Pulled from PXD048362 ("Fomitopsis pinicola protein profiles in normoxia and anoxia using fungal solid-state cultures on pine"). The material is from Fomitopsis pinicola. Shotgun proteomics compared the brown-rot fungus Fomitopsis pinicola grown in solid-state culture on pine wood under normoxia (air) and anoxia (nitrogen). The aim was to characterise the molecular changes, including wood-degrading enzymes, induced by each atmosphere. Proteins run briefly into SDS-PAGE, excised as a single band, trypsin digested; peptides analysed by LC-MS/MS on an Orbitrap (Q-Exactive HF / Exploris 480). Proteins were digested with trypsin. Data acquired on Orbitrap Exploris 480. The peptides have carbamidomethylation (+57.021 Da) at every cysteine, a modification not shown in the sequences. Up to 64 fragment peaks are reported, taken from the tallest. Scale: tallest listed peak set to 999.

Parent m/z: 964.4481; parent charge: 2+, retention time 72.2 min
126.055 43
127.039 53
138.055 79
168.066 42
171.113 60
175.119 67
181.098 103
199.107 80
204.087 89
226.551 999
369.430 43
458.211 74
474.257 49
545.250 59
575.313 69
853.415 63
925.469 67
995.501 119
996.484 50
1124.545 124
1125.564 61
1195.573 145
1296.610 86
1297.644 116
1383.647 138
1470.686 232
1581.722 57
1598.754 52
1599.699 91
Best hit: PTMQSSTAEAAFMTGLER
Match probability: 99%
Mass error: +0.1 ppm
Matched intensity: 46%
Cleavages seen: 11 of 17
Neutral mass: 1926.882 Da
Specificity: one end was not made by the enzyme
Fragment ions:
1470.686 y14
1195.573 y11
1383.647 y13
1124.545 y10
995.501 y9
181.098 b2-H2O
1296.610 y12
199.107 b2
458.211 b4
575.313 y5
175.119 y1
853.415 y7
171.113 a2
545.250 b5
1581.722 y15-NH3
1598.754 y15